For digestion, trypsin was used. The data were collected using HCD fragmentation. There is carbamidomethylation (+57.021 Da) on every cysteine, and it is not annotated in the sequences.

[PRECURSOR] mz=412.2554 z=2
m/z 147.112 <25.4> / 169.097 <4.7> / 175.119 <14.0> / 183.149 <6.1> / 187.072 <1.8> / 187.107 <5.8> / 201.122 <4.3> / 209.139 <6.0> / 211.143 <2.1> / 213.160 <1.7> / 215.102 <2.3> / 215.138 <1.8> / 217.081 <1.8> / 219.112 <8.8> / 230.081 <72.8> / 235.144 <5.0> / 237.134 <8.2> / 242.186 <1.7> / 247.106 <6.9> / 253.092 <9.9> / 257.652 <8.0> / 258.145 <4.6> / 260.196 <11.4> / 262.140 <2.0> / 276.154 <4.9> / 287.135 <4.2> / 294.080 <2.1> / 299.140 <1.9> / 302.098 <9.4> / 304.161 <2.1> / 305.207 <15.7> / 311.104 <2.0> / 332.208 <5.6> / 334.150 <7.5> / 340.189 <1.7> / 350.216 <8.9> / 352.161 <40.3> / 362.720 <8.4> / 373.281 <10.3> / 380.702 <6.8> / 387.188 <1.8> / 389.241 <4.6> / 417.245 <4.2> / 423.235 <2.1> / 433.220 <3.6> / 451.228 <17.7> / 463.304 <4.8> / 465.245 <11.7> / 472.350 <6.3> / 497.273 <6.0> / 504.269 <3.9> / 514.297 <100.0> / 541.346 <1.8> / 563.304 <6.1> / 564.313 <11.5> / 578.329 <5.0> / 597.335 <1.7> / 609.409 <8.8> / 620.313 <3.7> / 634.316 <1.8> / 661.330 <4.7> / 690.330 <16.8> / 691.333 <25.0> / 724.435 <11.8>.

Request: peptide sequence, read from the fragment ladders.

Given a precursor m/z of 412.2554 and a charge of 2+, the neutral mass equals 822.496 Da.

y ladder from the C-terminus, baseline water + proton = 19.018:
y1 147.112: +128.094 = K
y2 260.196: +113.084 = L/I
y3 373.281: +113.085 = L/I
y4 472.350: +99.069 = V
y5 609.409: +137.059 = H
y6 724.435: +115.026 = D
Step from the last y ion to MH+: 99.07 = V

b series read N-terminus first; origin at a proton (1.007):
b2 215.102: +214.095 = a mass that would fit D + V
b3 352.161: +137.059 = H
b4 451.228: +99.067 = V
b5 564.313: +113.085 = L/I
Mass difference, last b ion to MH+ minus H2O: 241.18 = a mass that would fit K + L/I

We match the spectrum to VDHVILK, calculated mass 822.496 Da. The ladders do not distinguish L from I.

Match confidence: very high
Annotation:
ion	m/z
y1	147.11
y2	260.20
y3	373.28
y4	472.35
y5	609.41
y5 2+	305.21
y6	724.44
y6 2+	362.72
b2	215.10
b3	352.16
b4	451.23
b5	564.31
y2-H2O	242.19
b3-H2O	334.15
b4-H2O	433.22
a2	187.11
a4	423.24
HVI internal	350.22
HVIL internal	463.30
DHVI internal	465.25